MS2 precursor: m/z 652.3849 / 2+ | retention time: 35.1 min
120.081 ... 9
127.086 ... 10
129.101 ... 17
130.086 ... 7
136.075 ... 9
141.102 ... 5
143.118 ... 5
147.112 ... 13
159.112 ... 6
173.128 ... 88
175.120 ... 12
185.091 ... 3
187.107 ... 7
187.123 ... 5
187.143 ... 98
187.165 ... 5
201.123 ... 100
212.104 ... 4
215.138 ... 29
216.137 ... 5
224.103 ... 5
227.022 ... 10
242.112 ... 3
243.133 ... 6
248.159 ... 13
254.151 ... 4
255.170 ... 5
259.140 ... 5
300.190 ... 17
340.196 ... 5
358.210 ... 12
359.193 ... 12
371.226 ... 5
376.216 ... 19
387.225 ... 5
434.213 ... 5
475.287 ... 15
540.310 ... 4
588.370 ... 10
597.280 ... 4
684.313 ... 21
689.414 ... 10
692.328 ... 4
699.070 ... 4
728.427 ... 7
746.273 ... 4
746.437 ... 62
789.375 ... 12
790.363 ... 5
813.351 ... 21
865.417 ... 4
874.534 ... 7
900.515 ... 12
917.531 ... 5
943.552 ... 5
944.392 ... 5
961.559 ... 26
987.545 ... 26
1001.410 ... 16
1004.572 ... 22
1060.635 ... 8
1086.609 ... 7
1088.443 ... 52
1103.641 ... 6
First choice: SLVSK(carb)GTLVQTK, highly likely, 90%
Calculated mass: 1302.7507 Da; Backbone bonds with an ion: 10 of 11; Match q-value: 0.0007; Observed mass: 1302.755 Da; Residues whose order the peaks leave open: S1-L2
Peak annotations: {"129.101": "y1-H2O", "130.086": "y1-NH3", "147.112": "y1", "159.112": "internal-VS-CO", "173.128": "a2", "187.107": "internal-VS", "187.143": "internal-TL-CO", "201.123": "b2", "215.138": "internal-TL", "248.159": "y2", "259.140": "internal-SK(carb)", "300.190": "b3", "358.210": "y3-H2O", "359.193": "y3-NH3", "371.226": "internal-GTLV", "376.216": "y3", "387.225": "b4", "475.287": "y4", "540.310": "b5-H2O", "588.370": "y5", "689.414": "y6", "728.427": "y7-H2O", "746.437": "y7", "900.515": "y8-NH3", "917.531": "y8", "987.545": "y9-NH3", "1004.572": "y9", "1086.609": "y10-NH3", "1103.641": "y10"}

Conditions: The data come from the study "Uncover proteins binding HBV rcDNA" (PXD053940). Sample species: Homo sapiens. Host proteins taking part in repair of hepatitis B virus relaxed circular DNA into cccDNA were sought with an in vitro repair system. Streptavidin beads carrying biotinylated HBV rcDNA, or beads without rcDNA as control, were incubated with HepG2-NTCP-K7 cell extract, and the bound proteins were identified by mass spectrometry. Conditions of this sample: strain: HepG2-NTCP-K7; material: cell extract; time: 5 min; extract: streptavidin bead pull-down, urea elution. Proteins were subjected to digestion with trypsin. These are HCD spectra acquired on Orbitrap Exploris 480.